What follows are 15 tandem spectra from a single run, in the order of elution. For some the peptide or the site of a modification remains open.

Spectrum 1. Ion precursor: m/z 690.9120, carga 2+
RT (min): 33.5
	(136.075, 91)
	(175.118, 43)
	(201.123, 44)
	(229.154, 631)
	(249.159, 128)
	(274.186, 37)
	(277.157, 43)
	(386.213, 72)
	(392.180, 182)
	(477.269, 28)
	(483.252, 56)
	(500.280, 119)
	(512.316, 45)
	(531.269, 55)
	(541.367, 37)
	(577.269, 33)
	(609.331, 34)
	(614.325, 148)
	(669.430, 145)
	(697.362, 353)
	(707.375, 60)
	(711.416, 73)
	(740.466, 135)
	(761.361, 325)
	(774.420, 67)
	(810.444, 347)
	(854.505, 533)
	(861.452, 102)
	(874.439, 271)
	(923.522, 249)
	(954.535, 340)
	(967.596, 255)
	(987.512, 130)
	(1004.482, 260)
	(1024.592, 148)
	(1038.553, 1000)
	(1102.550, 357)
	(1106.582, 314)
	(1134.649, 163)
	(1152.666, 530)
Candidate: KVTVLGAAGGIGQPL
Conf.: 0.90
What each peak is:
229.154  y2
541.367  b5
669.430  b7
740.466  b8
854.505  b10
967.596  b11
1134.649  b13-H2O
1152.666  b13

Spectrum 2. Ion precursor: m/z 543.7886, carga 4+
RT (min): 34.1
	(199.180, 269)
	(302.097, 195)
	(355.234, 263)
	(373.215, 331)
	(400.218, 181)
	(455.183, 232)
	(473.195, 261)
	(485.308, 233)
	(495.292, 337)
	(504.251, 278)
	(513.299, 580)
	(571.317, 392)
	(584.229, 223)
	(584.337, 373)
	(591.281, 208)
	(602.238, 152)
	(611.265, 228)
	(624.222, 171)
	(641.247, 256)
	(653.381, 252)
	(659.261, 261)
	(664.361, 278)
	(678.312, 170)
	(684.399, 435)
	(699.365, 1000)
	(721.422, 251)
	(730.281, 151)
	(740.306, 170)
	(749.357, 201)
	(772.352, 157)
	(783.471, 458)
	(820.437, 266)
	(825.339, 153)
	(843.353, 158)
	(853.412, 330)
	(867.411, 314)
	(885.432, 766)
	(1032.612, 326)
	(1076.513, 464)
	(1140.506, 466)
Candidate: no confident match

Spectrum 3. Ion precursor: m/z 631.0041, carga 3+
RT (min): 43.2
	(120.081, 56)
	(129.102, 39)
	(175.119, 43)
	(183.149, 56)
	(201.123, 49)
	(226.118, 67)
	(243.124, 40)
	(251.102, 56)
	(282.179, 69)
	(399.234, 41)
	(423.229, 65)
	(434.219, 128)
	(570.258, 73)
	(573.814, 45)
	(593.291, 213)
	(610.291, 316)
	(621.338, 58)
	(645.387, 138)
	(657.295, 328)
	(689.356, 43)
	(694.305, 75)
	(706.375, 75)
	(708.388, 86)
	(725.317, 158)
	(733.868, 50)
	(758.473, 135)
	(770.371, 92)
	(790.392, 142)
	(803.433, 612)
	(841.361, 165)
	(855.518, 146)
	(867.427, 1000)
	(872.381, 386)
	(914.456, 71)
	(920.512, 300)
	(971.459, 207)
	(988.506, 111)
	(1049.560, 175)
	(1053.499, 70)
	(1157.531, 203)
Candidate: VTVLGAAGGIGQPLSM[+15.9949]LM[+31.9898]K
Conf.: 0.40
What each peak is:
129.102  y1-H2O
201.123  b2
282.179  b3-H2O
423.229  y3
434.219  y7^2
570.258  y4
593.291  y5-CH4SO
657.295  y5
706.375  y6-CH4SO
770.371  y6
803.433  y7-CH4SO
867.427  y7
988.506  y9-CH4SO

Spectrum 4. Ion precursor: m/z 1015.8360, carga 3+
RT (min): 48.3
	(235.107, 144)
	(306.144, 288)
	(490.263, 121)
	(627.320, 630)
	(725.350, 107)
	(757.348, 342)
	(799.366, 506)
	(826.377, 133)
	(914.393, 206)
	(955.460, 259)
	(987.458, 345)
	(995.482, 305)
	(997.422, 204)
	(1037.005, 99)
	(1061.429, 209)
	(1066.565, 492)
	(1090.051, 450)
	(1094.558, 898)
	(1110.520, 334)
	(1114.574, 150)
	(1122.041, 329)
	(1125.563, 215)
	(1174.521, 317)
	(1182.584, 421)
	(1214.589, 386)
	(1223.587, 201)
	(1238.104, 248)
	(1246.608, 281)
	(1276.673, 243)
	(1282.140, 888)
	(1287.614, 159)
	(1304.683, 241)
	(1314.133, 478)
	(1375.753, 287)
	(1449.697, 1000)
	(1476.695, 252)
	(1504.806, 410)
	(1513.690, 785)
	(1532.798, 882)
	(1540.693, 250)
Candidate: YAAIAQNAGLVPIVEPEILM[+15.9949]DGDHSIDR and a sodium ion in place of a proton (+21.982 Da), position not fixed by the fragments
Conf.: 0.90
What each peak is:
235.107  b2
306.144  b3
490.263  b5
627.320  y5
725.350  y13-CH4SO^2
757.348  y13^2
799.366  y7
914.393  y8
955.460  y17-CH4SO^2
987.458  y17^2
1037.005  y18^2
1061.429  y9
1090.051  y20-CH4SO^2
1110.520  y10-CH4SO
1122.041  y20^2
1174.521  y10
1182.584  y22-CH4SO^2
1214.589  y22^2
1282.140  y24-CH4SO^2
1287.614  y11
1314.133  y24^2
1449.697  y13-CH4SO
1504.806  a15
1513.690  y13
1532.798  b15

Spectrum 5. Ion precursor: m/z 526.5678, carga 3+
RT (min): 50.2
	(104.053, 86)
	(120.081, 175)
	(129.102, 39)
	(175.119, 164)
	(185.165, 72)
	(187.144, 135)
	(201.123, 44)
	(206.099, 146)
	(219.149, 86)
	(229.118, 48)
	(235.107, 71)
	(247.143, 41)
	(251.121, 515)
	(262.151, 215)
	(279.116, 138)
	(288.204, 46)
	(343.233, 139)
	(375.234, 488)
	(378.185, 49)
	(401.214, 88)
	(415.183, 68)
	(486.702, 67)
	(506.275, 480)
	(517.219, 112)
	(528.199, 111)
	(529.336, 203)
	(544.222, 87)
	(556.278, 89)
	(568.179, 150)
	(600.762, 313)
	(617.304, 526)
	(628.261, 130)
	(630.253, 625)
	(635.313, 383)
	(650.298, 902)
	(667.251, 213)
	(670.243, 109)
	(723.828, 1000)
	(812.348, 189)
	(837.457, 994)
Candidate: MFVLDEADEMLSR, carrying a sodium ion in place of a proton (+21.982 Da) at an undetermined site
Conf.: 0.90
What each peak is:
104.053  Imm-M
120.081  Imm-F
175.119  y1
201.123  int(LS)
219.149  int(FV-CO)
229.118  int(LD)
247.143  int(FV)
251.121  a2
262.151  y2
279.116  b2
375.234  y3
378.185  b3
486.702  y8^2
506.275  y4
544.222  y9^2
600.762  y10^2
617.304  y5-H2O
635.313  y5
650.298  y11^2
723.828  y12^2

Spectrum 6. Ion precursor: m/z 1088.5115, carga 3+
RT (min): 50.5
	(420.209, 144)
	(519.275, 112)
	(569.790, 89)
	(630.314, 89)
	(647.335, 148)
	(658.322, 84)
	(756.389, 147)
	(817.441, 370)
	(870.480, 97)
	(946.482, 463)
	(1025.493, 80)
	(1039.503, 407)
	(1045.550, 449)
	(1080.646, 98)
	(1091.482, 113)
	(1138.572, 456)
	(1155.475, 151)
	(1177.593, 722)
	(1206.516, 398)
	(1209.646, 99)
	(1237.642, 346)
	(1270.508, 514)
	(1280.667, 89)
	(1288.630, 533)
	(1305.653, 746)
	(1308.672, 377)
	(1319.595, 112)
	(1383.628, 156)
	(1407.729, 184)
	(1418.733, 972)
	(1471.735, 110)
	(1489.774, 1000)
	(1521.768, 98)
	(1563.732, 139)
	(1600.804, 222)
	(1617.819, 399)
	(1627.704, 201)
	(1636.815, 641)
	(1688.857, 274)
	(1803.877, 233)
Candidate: IAEERPDVEVVAVNDPFIDGEYM[+15.9949]AYMFK
Conf.: 0.25
Alternative assignments: IAEERPDVEVVAVNDPFIDGEYMAYM[+15.9949]FK, 0.15
What each peak is (first sequence):
569.790  b10^2
1039.503  b9
1091.482  y9-CH4SO
1138.572  b10
1155.475  y9
1206.516  y10-CH4SO
1209.646  a11
1237.642  b11
1270.508  y10
1308.672  b12
1319.595  y11-CH4SO
1407.729  b13
1521.768  b14
1627.704  y13
1636.815  b15

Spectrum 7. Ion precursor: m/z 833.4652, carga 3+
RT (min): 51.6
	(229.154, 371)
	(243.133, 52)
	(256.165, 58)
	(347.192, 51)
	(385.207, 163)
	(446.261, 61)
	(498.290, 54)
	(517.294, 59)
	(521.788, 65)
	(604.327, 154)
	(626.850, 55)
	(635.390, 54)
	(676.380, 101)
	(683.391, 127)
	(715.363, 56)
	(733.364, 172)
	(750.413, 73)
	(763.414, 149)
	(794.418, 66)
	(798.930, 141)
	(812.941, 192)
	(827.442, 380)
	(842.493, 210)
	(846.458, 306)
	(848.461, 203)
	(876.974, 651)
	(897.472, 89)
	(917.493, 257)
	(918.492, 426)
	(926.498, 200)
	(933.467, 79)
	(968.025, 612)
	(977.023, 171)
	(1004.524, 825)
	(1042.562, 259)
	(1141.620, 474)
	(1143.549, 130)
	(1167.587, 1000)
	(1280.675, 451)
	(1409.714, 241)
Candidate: VPPTLKPEHAAPLLC[+57.0215]AGVTVFAPL
Conf.: 0.90
What each peak is:
229.154  y2
676.380  b13^2
812.941  b15^2
827.442  precursor-H2O^3
848.461  b16^2
876.974  b17^2
917.493  b18-H2O^2
926.498  b18^2
968.025  b19-H2O^2
977.023  b19^2
1141.620  b11

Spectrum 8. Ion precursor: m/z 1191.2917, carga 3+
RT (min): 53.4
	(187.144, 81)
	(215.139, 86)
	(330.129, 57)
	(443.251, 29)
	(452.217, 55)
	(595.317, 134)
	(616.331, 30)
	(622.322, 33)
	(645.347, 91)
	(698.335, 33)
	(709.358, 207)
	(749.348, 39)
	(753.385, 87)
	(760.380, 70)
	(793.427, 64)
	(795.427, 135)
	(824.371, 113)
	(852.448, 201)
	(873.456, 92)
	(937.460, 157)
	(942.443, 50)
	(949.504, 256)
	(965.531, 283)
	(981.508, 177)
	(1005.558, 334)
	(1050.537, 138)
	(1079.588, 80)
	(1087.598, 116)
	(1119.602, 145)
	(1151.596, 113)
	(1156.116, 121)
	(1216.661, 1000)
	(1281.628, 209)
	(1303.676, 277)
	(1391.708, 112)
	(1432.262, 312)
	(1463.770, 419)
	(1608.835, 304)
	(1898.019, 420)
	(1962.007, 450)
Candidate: TLLDSNPELYIHVIPNKAEGTLTLIDSGIGM[+15.9949]TK picked at isotope +2
Conf.: 0.70
Alternative assignments: TLLDSN[+0.9840]PELYIHVIPNKAEGTLTLIDSGIGM[+15.9949]TK picked at isotope +1, 0.20
What each peak is (first sequence):
187.144  a2
215.139  b2
443.251  b4
452.217  y4
616.331  int(PELYI)
622.322  y6
709.358  y7
753.385  int(PELYIH)
760.380  y8-CH4SO
824.371  y8
937.460  y9
965.531  b17-H2O^2
981.508  y19^2
1050.537  y10
1087.598  y21^2
1151.596  y11
1156.116  y22^2
1463.770  y27^2
1608.835  b14
1898.019  y19-CH4SO
1962.007  y19

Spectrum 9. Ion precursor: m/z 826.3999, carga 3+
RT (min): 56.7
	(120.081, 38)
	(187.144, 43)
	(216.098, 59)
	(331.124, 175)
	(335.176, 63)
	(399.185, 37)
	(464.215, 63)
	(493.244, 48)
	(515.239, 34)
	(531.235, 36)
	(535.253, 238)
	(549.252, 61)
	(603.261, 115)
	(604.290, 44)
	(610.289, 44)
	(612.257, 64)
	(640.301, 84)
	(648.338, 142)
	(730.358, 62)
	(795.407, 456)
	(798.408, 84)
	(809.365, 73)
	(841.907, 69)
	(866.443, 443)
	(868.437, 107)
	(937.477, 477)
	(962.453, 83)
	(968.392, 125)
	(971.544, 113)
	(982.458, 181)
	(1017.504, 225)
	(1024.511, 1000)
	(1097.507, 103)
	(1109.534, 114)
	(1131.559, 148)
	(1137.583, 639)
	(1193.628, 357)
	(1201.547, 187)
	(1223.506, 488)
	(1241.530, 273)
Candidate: TNDLAGDGTTTATVLSAAFIAEGMK with a sodium ion in place of a proton (+21.982 Da) (unlocalised)
Conf.: 0.90
What each peak is:
120.081  Imm-F
216.098  b2
331.124  b3
335.176  y3
464.215  y4
515.239  b5
535.253  y5
648.338  y6
795.407  y7
866.443  y8
937.477  y9
968.392  b10
1017.504  y21^2
1024.511  y10
1131.559  y23^2
1137.583  y11
1223.506  b13-H2O
1241.530  b13

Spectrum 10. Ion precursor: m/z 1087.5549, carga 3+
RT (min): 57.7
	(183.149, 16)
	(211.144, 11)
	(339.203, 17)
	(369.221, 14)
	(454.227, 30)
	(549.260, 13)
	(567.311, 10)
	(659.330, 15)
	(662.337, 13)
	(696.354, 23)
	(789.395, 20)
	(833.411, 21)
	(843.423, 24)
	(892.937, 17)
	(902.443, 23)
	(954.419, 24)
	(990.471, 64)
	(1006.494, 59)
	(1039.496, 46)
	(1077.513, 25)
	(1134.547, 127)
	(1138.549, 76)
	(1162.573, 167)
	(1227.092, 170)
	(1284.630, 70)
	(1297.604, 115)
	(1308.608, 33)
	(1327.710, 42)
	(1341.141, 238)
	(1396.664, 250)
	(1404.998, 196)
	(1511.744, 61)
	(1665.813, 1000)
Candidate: AGIPLQDLEFVQFHPTGIYGAGC[+71.0371]LITEGSR
Conf.: 0.40
What each peak is:
183.149  int(IP-CO)
211.144  int(IP)
339.203  b4
454.227  int(PLQD)
549.260  y5
567.311  int(PLQDL)
662.337  y6
696.354  int(PLQDLE)
789.395  b14-H2O^2
833.411  y16^2
892.937  y17-H2O^2
1006.494  y9
1039.496  y19^2
1077.513  y10
1134.547  y11
1162.573  y21^2
1227.092  y22^2
1297.604  y12
1341.141  y24^2
1396.664  y25-NH3^2
1665.813  y16

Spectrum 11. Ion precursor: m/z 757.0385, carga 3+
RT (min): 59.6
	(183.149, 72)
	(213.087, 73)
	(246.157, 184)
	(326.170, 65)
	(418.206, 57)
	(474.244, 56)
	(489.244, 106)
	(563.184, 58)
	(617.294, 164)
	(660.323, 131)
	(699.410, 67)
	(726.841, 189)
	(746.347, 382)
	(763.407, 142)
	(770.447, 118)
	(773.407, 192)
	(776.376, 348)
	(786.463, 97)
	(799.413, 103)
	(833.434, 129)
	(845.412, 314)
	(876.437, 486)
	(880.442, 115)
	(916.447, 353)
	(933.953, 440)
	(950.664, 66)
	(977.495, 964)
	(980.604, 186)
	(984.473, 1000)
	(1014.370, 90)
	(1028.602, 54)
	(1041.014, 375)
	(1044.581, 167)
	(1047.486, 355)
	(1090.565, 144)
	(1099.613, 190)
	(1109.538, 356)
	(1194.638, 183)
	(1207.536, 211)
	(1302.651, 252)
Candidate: none found

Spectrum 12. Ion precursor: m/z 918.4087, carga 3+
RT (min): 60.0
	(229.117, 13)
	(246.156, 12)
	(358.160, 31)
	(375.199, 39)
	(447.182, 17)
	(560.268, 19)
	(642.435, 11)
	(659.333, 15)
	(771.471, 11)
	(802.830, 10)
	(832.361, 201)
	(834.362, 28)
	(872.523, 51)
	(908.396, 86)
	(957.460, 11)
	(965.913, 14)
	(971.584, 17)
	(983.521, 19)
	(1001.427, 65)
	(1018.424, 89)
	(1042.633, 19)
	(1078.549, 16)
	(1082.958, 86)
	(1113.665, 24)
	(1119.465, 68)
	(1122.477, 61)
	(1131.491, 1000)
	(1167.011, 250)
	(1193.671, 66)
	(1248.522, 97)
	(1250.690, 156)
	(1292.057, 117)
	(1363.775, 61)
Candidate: GLSYAPYADLVWFETGEPNMDEAR + a sodium ion in place of a proton (+21.982 Da) (site open)
Conf.: 0.90
What each peak is:
246.156  y2
375.199  y3
832.361  y7
965.913  y16^2
1001.427  y17^2
1018.424  y9
1082.958  y18^2
1119.465  y10
1122.477  y19-H2O^2
1131.491  y19^2
1167.011  y20^2
1248.522  y11
1292.057  y22^2

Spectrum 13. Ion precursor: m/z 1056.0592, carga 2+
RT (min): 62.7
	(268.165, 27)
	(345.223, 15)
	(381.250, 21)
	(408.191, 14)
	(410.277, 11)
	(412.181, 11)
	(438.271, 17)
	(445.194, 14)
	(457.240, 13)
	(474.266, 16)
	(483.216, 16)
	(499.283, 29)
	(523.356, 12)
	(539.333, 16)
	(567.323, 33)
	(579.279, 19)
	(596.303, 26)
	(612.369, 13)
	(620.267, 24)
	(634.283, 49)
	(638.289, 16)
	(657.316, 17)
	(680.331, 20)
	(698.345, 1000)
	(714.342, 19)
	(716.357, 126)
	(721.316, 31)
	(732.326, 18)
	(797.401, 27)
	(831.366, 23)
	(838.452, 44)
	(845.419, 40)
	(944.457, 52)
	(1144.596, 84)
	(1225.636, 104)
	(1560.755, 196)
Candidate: GIPGLLWETSLLDP[+15.9949]EEGIR
Conf.: 0.40
What each peak is:
268.165  b3
345.223  y3
381.250  int(IPGL)
410.277  a5
438.271  b5
457.240  y4-NH3
474.266  y4
698.345  y6-H2O
716.357  y6
944.457  y8
1144.596  y10
1560.755  y13

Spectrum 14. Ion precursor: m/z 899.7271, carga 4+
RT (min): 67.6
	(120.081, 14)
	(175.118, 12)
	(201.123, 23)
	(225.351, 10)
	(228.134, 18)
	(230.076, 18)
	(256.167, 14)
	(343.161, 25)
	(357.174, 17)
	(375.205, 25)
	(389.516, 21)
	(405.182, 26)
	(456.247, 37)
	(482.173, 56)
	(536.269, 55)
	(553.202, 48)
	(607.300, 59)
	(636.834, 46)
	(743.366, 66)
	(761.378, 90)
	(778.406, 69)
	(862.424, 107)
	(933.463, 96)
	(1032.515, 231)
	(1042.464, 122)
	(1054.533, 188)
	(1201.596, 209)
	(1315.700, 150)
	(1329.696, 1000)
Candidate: SIAPSIVADSASTAAAAAAAATAALAAPSIVATETINER
Conf.: 0.60
What each peak is:
175.118  y1
201.123  b2
228.134  int(IN)
357.174  int(INE)
456.247  b5
743.366  y6-H2O
761.378  y6
862.424  y7
933.463  y8
1329.696  y12

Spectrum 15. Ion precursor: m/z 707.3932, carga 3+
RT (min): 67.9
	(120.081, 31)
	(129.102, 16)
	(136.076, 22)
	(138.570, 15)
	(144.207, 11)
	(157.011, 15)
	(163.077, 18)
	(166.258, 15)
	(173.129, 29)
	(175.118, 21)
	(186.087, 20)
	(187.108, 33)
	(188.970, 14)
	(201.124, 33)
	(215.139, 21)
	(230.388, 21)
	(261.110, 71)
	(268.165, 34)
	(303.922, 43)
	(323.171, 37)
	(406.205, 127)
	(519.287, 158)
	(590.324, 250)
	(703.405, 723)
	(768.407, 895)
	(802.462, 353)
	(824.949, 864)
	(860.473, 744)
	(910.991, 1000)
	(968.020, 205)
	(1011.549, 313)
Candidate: VSITAIGIDAVANAVLAIGSSR + a sodium ion in place of a proton (+21.982 Da) (site open)
Conf.: 0.90
What each peak is:
173.129  int(SI-CO)
175.118  y1
186.087  int(AN)
187.108  b2
201.124  int(SI)
215.139  int(IT)
406.205  y4
519.287  y5
590.324  y6
703.405  y7
768.407  y16^2
802.462  y8
824.949  y17^2
860.473  y18^2
910.991  y19^2

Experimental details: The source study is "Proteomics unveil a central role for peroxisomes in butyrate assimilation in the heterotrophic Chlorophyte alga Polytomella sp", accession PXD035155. The material is from Polytomella sp. SAG 198.80. The sample: strain: SAG 198.80; material: cells; medium: HBP medium with butyrate (1 gC/L); time: exponential growth phase. The digestion used trypsin. Recorded on Q Exactive HF.